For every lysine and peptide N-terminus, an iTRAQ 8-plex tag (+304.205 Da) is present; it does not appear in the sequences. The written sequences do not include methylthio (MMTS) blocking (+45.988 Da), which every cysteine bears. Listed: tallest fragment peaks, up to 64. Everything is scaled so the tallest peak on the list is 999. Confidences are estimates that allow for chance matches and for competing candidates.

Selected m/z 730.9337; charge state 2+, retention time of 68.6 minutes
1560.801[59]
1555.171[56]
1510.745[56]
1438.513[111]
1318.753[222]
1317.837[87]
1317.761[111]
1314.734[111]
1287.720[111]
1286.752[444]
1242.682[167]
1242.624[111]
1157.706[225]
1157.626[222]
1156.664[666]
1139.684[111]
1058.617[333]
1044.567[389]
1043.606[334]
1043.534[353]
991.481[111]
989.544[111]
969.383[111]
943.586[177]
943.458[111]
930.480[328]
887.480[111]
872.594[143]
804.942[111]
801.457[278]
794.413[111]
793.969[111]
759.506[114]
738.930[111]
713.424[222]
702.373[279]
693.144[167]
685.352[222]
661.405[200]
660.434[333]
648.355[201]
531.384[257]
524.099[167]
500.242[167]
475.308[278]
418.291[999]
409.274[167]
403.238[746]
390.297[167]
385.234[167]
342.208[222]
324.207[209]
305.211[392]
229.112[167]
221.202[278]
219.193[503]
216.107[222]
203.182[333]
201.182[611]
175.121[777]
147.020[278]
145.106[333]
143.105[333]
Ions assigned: [(175.121, "y1"), (403.238, "y3"), (702.373, "y6"), (801.457, "y7"), (930.480, "y8"), (418.291, "b1"), (531.384, "b2"), (660.434, "b3"), (759.506, "b4"), (872.594, "b5"), (1286.752, "b9"), (500.242, "y4-H2O"), (685.352, "y6-NH3"), (390.297, "a1"), (342.208, "int LEV")]
Peptide call: LLEVLADLDR, high, 99%
Modifications: only the fixed ones | Molecular formula: C58[13C]7H113N16[15N]O20 | Calculated mass: 1459.8553 Da | Matched intensity: 35% | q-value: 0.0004 | Protein: RasGAP-activating-like protein 1 (RASAL1, O95294) | Protein positions: 775-784

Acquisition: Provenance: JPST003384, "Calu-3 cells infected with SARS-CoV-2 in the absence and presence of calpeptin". Species: Homo sapiens. Experimental condition: strain: Calu-3; material: cells. Peptides were produced with trypsin as the protease. Which instrument? TripleTOF 5600.